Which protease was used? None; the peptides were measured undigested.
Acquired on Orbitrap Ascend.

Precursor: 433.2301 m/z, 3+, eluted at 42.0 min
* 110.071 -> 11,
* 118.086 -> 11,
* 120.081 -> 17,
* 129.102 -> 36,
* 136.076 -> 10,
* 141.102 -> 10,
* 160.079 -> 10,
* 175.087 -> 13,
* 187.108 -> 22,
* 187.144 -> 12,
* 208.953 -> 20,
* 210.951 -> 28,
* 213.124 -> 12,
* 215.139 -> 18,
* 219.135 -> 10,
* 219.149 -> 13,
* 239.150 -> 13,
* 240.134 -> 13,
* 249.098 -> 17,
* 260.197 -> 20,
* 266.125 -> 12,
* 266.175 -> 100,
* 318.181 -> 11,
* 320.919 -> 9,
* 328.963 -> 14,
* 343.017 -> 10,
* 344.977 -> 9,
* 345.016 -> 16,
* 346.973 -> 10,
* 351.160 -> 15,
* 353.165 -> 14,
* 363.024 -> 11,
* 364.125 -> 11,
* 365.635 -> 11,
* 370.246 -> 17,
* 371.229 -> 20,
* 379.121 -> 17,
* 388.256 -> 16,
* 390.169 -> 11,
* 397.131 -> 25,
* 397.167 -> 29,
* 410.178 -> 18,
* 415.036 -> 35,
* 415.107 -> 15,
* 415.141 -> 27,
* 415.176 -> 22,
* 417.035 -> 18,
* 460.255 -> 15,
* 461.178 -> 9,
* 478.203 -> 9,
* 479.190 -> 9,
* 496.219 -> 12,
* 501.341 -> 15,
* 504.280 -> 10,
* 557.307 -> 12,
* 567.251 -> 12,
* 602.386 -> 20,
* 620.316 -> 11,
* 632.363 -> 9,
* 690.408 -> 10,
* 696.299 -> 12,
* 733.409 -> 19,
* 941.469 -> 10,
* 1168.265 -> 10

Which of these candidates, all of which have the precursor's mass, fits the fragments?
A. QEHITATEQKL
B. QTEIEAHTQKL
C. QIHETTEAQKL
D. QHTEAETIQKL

Answer: D
The number of matched b and y ions is 2 for A, 2 for B, 2 for C and 8 for D.

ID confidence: near certain
Assignments: 110.071 -> H immonium, 175.087 -> b3-H2O++, 249.098 -> b2-NH3, 260.197 -> y2, 266.125 -> b2, 370.246 -> y3-H2O, 371.229 -> y3-NH3, 388.256 -> y3, 390.169 -> b7-H2O++, 478.203 -> b4-H2O, 479.190 -> b4-NH3, 496.219 -> b4, 501.341 -> y4, 567.251 -> b5, 602.386 -> y5, 696.299 -> b6